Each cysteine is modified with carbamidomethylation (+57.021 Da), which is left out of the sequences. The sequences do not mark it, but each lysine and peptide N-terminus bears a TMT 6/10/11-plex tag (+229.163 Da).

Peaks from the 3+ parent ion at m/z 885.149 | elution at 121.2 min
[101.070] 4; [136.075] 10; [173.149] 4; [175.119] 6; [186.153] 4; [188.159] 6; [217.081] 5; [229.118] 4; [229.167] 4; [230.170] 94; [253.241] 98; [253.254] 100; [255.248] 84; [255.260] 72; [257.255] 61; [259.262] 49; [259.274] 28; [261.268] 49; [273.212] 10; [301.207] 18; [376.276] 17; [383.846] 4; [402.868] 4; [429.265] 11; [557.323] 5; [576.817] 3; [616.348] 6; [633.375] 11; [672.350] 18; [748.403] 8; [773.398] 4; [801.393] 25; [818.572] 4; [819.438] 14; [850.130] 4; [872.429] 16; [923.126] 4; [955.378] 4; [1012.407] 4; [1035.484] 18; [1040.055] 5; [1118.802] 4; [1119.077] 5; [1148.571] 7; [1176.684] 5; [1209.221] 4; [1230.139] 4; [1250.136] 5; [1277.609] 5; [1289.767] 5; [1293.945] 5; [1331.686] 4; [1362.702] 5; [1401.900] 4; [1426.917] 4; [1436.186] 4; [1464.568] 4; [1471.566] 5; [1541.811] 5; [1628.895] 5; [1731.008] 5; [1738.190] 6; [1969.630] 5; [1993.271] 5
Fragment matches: y1+ +K (376.276) | y3+ +QE (633.375) | y4+ +D (748.403) | y5+ +A (819.438) | y6+ +K (1176.684) | y7+ +L (1289.767) | b1+ +A (301.207) | b2+ +Q (429.265) | b3+ +Q (557.323) | b4+ +D (672.350) | b5+ +E (801.393) | b6+ +A (872.429) | b7+ +Y (1035.484) | b8+ +L (1148.571) | b9+ +E (1277.609) | y3-NH3+ (616.348) | y14-H2O++ (1040.055) | a1+ (273.212) | a5+ (773.398) | Q immonium (101.070) | Y immonium (136.075) | tag ion (230.170)
Rank 1: AQQDEAYLESLKADQEK
Assignment confidence: 0.99
Chemical formula: C107[13C]12H192N25[15N]3O39
Calculated monoisotopic mass: 2652.4215 Da
Order not fixed by the main ion series: Q15-E16

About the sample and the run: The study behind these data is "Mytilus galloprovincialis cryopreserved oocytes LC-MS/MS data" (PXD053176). The biological material was derived from Mytilus galloprovincialis. Protein extraction, acetone precipitation, TCEP reduction, iodoacetamide alkylation, trypsin digestion, TMT10plex labelling, multiplexing and pre-fractionation into 8 fractions; LC-ESI-MS/MS on an LTQ Orbitrap Elite. Recorded for this sample: material: oocytes; multiplexed conditions: seawater control, DMSO 1.5 M, ethylene glycol 1.5 M, each cryoprotectant with flash freezing or monitored slow freezing; fraction: 3. Digestion protease: trypsin. Instrument used: LTQ Orbitrap Elite.